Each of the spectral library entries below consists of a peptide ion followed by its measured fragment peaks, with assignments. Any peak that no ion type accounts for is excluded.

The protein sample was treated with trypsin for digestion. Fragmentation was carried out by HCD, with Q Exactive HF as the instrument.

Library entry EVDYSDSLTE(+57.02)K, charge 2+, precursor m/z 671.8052
129.101 28 y1-H2O
130.085 16 y1-NH3
136.075 69 immonium Y
147.113 14 y1
201.122 100 a2
211.107 29 b2-H2O
229.116 13 b2
251.101 35 internal YS
326.133 33 b3-H2O
333.175 18 y2
344.145 12 b3
434.222 30 y3
547.306 10 y4
634.337 25 y5
635.330 10 y5 13C
749.363 30 y6
836.395 80 y7
999.460 25 y8
1114.480 46 y9
Confidence: 90%